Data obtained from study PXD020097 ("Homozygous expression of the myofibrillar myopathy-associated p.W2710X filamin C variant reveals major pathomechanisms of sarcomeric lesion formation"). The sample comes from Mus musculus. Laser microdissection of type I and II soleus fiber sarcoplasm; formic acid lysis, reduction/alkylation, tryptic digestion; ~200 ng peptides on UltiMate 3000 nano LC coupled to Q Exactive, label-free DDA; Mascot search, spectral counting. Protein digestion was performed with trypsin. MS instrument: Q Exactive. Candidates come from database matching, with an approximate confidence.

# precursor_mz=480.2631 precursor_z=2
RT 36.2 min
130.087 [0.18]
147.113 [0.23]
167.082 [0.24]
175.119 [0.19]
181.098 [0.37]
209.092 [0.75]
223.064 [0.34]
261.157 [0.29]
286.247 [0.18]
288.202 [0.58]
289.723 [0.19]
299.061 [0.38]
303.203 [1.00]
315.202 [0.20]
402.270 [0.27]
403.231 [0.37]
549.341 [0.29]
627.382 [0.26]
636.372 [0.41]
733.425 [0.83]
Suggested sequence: EPPSFVK(+27.99)K
Match confidence: fairly high, 90%
Could also be: none in contention
Mods: formylation on K7; Mass error: -0.8 ppm; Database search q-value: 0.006; Protein's organism: Mus musculus; Measured neutral mass: 958.512 Da; Residues whose order the peaks leave open: E1-P2
Marked peaks: y1-NH3 (130.087), y1 (147.113), b2-H2O (209.092), y2 (303.203), y3 (402.270), internal FVK(+27.99) (403.231), y4 (549.341), y5 (636.372), y6 (733.425)